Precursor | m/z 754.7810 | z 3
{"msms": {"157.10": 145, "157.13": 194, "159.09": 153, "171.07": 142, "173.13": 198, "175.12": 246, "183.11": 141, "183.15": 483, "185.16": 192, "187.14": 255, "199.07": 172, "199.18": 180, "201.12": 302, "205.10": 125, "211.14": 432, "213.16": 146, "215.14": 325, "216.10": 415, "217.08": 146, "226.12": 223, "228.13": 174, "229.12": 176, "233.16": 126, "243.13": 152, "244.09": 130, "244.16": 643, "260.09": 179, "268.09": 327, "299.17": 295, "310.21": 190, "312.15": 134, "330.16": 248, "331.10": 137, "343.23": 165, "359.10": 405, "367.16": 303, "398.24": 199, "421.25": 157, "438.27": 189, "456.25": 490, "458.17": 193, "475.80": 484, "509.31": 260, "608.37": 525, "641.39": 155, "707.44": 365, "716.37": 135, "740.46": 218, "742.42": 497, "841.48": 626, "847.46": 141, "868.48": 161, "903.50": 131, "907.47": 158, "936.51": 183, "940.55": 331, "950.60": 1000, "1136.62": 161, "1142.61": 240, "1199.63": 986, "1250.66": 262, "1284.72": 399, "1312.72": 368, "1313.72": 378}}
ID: LRPFVEVVSDGLPLVQAVVPK (confident, 99%)
Molecular formula: C106H176N26O28 | Precursor mass error: +2.8 ppm | Intensity explained: 49% | Cleavages seen: 10 of 20 | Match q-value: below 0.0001 | Protein: Neurobeachin-like protein 2 (NBEAL2, A0A671WLL9) | Protein positions: 2415-2435 | Residues the ladder does not order: L1-E6, S9-D10, P13-L14, Q16-V18, P20-K21
Fragment annotation: {"b3-H2O(2+)": 175.12, "y2": 244.16, "int. SDG": 260.09, "int. VQA": 299.17, "int. PLV": 310.21, "y3": 343.23, "int. VQAV": 398.24, "b7(2+)": 421.25, "int. PLVQ": 438.27, "y9(2+)": 475.80, "int. PLVQA": 509.31, "int. PLVQAV": 608.37, "y6": 641.39, "y7": 740.46, "b6": 742.42, "b7": 841.48, "b8": 940.55, "y9": 950.60, "b10": 1142.61, "b11": 1199.63, "a12": 1284.72, "b12": 1312.72, "b12 isotope": 1313.72}

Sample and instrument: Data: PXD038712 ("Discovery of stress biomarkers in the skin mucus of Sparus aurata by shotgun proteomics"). The sample under study is from Sparus aurata. Experimental condition: material: skin mucus; treatment: hypoxia. Digested with trypsin. MS used: Q Exactive.